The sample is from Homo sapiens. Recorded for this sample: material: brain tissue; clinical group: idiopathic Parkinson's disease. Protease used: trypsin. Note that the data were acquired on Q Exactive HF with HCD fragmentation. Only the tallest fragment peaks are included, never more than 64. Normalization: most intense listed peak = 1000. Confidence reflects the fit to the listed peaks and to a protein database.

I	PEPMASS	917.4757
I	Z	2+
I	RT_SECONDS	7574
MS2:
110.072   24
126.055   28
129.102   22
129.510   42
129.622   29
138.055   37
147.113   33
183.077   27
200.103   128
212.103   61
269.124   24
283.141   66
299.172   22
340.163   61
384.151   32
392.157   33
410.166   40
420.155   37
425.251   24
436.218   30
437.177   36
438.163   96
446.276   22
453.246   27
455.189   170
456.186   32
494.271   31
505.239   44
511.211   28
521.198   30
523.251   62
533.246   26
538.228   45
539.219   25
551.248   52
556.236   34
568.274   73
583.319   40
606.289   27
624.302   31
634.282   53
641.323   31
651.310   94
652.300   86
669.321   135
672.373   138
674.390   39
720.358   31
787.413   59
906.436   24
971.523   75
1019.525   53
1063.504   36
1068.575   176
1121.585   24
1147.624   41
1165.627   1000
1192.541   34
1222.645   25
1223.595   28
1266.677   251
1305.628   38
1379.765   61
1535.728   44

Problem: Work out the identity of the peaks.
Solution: y1 at 147.11, y3 at 446.28, y5 at 672.37, y8 at 971.52, y9 at 1068.58, y10 at 1165.63, y10^2 at 583.32, y11 at 1266.68, y12 at 1379.77, b4 at 384.15, b5 at 455.19, b6 at 568.27, b7 at 669.32, y1-H2O at 129.10, y10-H2O at 1147.62, b5-H2O at 437.18, b5-NH3 at 438.16, b6-NH3 at 551.25, b7-H2O at 651.31, b7-NH3 at 652.30, a7 at 641.32, int. PN at 212.10, int. GPN at 269.12, int. PNA at 283.14, int. NAL at 299.17, int. GPNA at 340.16

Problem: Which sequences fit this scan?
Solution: DGPNALTPPPTTPEWIK (very high, 99%)

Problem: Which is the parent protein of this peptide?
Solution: Sodium/potassium-transporting ATPase subunit alpha-1 (ATP1A1, P05023), residues 75 to 91.

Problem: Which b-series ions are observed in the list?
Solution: b4, b5, b6 and b7.